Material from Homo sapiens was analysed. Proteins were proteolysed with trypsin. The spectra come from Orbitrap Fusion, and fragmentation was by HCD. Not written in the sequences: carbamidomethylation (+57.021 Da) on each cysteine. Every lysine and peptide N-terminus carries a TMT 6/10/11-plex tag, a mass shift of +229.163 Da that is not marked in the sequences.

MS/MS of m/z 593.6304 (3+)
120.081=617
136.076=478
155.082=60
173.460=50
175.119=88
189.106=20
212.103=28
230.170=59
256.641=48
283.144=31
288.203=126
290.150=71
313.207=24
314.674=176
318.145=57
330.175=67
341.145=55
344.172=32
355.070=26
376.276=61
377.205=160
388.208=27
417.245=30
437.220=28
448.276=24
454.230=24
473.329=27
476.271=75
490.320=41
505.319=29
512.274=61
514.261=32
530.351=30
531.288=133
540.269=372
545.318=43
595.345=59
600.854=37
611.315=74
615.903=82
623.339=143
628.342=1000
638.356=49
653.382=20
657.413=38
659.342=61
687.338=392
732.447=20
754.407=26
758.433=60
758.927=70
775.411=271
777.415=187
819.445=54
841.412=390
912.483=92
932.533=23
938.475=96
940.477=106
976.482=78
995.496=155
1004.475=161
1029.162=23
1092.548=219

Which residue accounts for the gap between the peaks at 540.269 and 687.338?
The residue matching the gap of 147.069 is phenylalanine (F), residue mass 147.068.

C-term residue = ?
That is arginine (R).

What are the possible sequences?
M(ox)YFPGYFPNELR [very high, 99%]

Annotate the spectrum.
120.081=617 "imm. F"
136.076=478 "imm. Y"
155.082=60 "internal-PG"
173.460=50 "?"
175.119=88 "y1"
189.106=20 "?"
212.103=28 "internal-PN"
230.170=59 "whole tag"
256.641=48 "?"
283.144=31 "?"
288.203=126 "y2"
290.150=71 "?"
313.207=24 "?"
314.674=176 "y5 2+"
318.145=57 "internal-PGY"
330.175=67 "?"
341.145=55 "internal-PNE"
344.172=32 "?"
355.070=26 "?"
376.276=61 "?"
377.205=160 "b1"
388.208=27 "y6 2+"
417.245=30 "y3"
437.220=28 "?"
448.276=24 "?"
454.230=24 "internal-PNEL"
473.329=27 "?"
476.271=75 "b2-CH4SO"
490.320=41 "?"
505.319=29 "?"
512.274=61 "a2"
514.261=32 "y4-NH3"
530.351=30 "?"
531.288=133 "y4"
540.269=372 "b2"
545.318=43 "?"
595.345=59 "?"
600.854=37 "?"
611.315=74 "y5-NH3"
615.903=82 "?"
623.339=143 "b3-CH4SO"
628.342=1000 "y5"
638.356=49 "?"
653.382=20 "?"
657.413=38 "?"
659.342=61 "a3"
687.338=392 "b3"
732.447=20 "?"
754.407=26 "?"
758.433=60 "?"
758.927=70 "?"
775.411=271 "y6"
777.415=187 "b5-CH4SO"
819.445=54 "?"
841.412=390 "b5"
912.483=92 "?"
932.533=23 "?"
938.475=96 "y7"
940.477=106 "b6-CH4SO"
976.482=78 "a6"
995.496=155 "y8"
1004.475=161 "b6"
1029.162=23 "?"
1092.548=219 "y9"

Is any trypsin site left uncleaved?
No, none.